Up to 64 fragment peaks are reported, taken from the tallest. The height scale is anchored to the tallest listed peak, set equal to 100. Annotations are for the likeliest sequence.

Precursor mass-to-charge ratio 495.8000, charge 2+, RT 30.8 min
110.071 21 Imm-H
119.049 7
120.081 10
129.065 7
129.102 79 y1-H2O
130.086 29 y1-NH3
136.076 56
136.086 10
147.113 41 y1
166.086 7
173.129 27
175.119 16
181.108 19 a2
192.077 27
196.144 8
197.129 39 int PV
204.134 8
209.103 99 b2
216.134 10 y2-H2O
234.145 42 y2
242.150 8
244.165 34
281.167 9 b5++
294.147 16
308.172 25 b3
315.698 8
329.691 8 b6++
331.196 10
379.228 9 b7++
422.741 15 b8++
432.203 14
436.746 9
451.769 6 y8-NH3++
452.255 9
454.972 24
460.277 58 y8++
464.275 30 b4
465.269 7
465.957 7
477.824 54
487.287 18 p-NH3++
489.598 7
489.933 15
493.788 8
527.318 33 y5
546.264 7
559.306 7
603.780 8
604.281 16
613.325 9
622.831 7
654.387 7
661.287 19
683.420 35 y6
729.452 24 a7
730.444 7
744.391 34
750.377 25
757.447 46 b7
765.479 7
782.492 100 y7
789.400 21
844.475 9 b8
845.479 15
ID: AHVRPPVSK
Probability correct: 0.90
Molecular formula: C44H75N15O11 | Calculated monoisotopic mass: 989.5770 Da | Precursor mass error: +8.5 ppm | Share of listed intensity explained: 57% | Source protein: ATP-dependent 6-phosphofructokinase, muscle type (PFKM, P08237) | Protein positions: 389-397 | Precursor neutral mass: 989.585 Da

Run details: Taxonomy: Homo sapiens. Fragmentation used: HCD.